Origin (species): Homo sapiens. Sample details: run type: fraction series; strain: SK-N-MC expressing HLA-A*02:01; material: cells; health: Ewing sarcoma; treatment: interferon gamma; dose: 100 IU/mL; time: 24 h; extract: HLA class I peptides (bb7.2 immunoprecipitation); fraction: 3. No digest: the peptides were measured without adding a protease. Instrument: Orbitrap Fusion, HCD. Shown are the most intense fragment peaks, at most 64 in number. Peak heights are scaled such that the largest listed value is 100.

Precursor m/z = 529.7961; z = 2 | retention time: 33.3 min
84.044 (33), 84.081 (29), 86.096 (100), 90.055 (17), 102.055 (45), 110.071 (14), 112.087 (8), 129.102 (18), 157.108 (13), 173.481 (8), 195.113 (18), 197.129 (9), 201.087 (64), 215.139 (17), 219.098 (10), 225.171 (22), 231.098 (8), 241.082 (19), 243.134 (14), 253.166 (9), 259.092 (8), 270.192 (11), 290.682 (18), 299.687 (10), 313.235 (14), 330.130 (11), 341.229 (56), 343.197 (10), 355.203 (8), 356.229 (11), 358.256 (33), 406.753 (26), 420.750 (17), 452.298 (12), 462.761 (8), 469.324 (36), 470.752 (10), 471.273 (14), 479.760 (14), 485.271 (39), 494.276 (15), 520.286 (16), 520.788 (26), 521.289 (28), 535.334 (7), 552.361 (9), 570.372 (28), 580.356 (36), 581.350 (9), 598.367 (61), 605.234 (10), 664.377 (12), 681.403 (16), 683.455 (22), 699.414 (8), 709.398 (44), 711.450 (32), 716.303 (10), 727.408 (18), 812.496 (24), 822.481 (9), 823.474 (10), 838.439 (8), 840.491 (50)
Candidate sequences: {"RLAKELEEA": "99%"}
Mods: none
Molecular formula: C45H79N13O16
Explained intensity: 70%
Bonds covered: 7 of 8
From protein: Centrosomal protein CCDC61 (CCDC61, Q9Y6R9)
Residues: 250-258
Taxon: Homo sapiens
Measured neutral mass: 1057.578 Da
Stretches of unproven order: R1-L2
Peak labels: {"86.10": "L/I immonium", "201.09": "y2-H2O+", "598.37": "b5+", "341.23": "b3+", "840.49": "b7+", "102.06": "E immonium", "485.27": "b8++", "469.32": "b4+", "580.36": "b5-H2O+", "84.04": "E-H2O immonium", "711.45": "b6+", "84.08": "K-NH3 immonium", "570.37": "a5+", "521.29": "precursor-H2O++ isotope", "520.79": "precursor-H2O++", "812.50": "a7+", "683.46": "a6+", "241.08": "int EE-H2O", "290.68": "b5-H2O++", "90.06": "y1+", "420.75": "b7++", "215.14": "int EL-CO", "313.24": "a3+", "243.13": "int EL", "452.30": "b4-NH3+", "270.19": "b2+", "356.23": "b6++", "330.13": "y3-H2O+", "299.69": "b5++", "219.10": "y2+", "823.47": "b7-NH3+", "822.48": "b7-H2O+", "253.17": "b2-NH3+", "231.10": "int EE-CO", "112.09": "R-NH3 immonium", "259.09": "int EE"}